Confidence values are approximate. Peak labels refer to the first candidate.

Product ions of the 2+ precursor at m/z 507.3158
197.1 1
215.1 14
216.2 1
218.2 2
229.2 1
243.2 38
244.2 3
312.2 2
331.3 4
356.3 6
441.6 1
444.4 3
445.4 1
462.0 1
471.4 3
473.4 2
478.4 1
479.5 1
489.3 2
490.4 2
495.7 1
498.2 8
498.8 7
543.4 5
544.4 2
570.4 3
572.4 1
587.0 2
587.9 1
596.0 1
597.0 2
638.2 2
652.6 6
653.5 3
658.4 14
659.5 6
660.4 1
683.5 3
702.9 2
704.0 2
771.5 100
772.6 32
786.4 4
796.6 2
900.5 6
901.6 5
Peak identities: y2 +AK (218.2), y3 +I (331.3), y4 +L (444.4), y5 +V (543.4), y6 +D (658.4), y7 +L (771.5), y8 +E (900.5), b2 +IE (243.2), b3 +L (356.3), b4 +D (471.4), b5 +V (570.4), b6 +L (683.5), b7 +I (796.6), a2 (215.1), y4 iso1 (445.4), y5 iso1 (544.4), y6 iso1 (659.5), y7 iso1 (772.6), y8 iso1 (901.6)
Assignment: IELDVLIAK (0.99)
PTMs: none; Error: +0.2 ppm; Intensity explained: 80%; Residues whose order the peaks leave open: A8-K9

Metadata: Species in the dataset: Bathymodiolus thermophilus and Bathymodiolus azoricus. Sample conditions: material: gill tissue. The protease used was trypsin. The fragment scans are low resolution (about ±0.5 m/z).